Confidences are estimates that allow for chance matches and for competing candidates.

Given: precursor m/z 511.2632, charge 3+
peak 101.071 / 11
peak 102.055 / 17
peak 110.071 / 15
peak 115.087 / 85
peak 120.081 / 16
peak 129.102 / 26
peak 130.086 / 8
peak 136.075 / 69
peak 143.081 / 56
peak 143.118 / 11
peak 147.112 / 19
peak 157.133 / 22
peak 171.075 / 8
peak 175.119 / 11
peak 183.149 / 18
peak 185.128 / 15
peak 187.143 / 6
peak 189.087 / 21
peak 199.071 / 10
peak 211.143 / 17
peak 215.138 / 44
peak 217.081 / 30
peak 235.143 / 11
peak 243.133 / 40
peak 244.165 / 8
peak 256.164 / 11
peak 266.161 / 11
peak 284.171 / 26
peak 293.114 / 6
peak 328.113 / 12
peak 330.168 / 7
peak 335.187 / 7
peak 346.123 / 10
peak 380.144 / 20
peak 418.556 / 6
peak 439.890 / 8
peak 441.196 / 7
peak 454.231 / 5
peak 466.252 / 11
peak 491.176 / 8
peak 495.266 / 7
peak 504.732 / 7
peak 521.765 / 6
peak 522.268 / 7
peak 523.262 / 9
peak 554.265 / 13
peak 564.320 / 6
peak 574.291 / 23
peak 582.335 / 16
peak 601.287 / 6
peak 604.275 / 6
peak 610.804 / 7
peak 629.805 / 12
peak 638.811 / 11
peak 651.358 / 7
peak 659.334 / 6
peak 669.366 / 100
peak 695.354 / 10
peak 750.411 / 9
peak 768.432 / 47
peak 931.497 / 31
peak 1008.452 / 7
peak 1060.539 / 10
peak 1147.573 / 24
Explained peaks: [(102.055, "imm. E"), (110.071, "imm. H"), (115.087, "a2"), (129.102, "y1-H2O"), (130.086, "y1-NH3"), (136.075, "imm. Y"), (143.081, "b2"), (147.112, "y1"), (157.133, "int AL-CO"), (185.128, "int AL"), (189.087, "int ES-CO"), (199.071, "int ES-H2O"), (215.138, "int LE-CO"), (217.081, "int ES"), (243.133, "int LE"), (256.164, "b3"), (266.161, "y2-H2O"), (284.171, "y2"), (293.114, "int EY"), (328.113, "int ESE-H2O"), (330.168, "int LES"), (335.187, "y6(2+)"), (346.123, "int ESE"), (380.144, "int SEY"), (454.231, "b5-H2O"), (466.252, "y8(2+)"), (521.765, "y9-H2O(2+)"), (522.268, "y9-H2O(2+) iso1"), (574.291, "y10(2+)"), (582.335, "y5"), (601.287, "b6"), (629.805, "y11-H2O(2+)"), (638.811, "y11(2+)"), (651.358, "y6-H2O"), (669.366, "y6"), (695.354, "y12(2+)"), (768.432, "y7"), (931.497, "y8"), (1060.539, "y9"), (1147.573, "y10")]
Best candidate: AALESEYVSANLHK, probability 99%
Error: -0.0 ppm | Bond coverage: 10 of 13 | Stretches of unproven order: A10-L12

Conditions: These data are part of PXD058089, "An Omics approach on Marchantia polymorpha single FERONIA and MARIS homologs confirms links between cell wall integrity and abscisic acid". The sample analysed here came from Marchantia polymorpha. The digest was prepared with trypsin. Data were collected with HCD fragmentation on Q Exactive Plus.